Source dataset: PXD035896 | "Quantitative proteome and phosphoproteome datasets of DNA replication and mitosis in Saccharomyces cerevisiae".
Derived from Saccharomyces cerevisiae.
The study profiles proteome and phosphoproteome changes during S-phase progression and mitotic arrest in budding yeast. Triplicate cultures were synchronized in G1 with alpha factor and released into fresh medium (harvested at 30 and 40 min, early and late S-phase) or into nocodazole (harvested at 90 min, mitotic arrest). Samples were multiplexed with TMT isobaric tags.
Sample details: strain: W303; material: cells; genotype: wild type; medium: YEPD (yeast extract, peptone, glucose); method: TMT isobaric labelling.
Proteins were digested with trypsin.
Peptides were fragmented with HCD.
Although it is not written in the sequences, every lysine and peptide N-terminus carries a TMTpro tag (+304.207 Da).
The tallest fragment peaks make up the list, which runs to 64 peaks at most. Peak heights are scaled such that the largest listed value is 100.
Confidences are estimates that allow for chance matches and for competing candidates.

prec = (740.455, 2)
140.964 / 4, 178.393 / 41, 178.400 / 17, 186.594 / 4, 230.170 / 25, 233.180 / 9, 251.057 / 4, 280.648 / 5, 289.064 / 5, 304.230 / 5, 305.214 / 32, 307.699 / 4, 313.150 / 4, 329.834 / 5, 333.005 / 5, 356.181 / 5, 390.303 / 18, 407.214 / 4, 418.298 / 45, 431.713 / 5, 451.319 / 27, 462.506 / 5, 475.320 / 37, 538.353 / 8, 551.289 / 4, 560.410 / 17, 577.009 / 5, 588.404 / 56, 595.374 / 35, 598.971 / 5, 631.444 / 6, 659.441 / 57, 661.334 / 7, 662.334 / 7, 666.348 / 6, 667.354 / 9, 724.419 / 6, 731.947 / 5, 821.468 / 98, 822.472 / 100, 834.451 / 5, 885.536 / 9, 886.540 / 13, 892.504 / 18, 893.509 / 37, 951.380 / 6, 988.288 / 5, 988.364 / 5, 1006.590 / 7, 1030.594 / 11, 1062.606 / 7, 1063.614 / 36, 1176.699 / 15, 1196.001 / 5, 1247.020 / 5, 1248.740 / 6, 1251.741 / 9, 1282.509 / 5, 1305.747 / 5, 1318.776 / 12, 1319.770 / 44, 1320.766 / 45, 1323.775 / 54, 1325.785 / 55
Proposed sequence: LGLAPEGSK (high)
Modifications: only the fixed ones; Elemental formula: C54[13C]14H116N12[15N]4O19; Calculated mass: 1478.8954 Da; Backbone bonds with an ion: 8 of 8; Precursor neutral mass: 1478.895 Da; Order not fixed by the main ion series: none
Peak labels: y1+ (451.319); y2+ (538.353); y3+ (595.374); y4+ (724.419); y5+ (821.468); y6+ (892.504); y8+ (1062.606); b1+ (418.298); b2+ (475.320); b3+ (588.404); b4+ (659.441); b6+ (885.536); a1+ (390.303); a3+ (560.410); a4+ (631.444); prec-NH3++ (731.947); tag ion (305.214); y5+ M+1 (822.472)